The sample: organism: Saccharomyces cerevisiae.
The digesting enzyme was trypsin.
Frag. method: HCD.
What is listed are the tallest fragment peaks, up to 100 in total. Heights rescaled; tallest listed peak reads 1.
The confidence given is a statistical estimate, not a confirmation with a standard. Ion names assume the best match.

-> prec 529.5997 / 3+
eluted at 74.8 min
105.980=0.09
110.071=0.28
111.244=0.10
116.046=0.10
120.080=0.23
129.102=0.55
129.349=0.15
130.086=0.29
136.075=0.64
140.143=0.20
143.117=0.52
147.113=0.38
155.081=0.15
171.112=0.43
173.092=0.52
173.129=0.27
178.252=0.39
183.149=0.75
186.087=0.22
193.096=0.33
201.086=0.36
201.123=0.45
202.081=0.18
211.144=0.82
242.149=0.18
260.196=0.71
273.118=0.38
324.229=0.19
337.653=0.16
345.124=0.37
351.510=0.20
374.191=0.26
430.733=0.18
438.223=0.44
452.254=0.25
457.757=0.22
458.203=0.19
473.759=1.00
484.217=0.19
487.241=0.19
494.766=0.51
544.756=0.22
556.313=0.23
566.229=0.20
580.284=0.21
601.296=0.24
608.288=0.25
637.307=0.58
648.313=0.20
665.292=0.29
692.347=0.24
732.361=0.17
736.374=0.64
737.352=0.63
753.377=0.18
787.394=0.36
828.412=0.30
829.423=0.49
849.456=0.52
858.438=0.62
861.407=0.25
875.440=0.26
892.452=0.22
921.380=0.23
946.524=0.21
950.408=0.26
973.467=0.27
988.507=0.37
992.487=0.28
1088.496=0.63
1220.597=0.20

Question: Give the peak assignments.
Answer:
147.113  y1
260.196  y2
829.423  y7
973.467  y9
487.241  y9++
1088.496  y10
544.756  y10++
601.296  y11++
737.352  y14++
201.123  b2
129.102  y1-H2O
130.086  y1-NH3
173.129  a2
273.118  internal SNA
110.071  immonium H

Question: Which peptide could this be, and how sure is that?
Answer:
1. ISNALDGSHSVMDLK	99%

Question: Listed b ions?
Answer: b2.

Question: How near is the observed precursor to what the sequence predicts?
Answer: The calculated m/z is 529.5996, so the error is +0.2 ppm.

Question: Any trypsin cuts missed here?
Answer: No missed sites.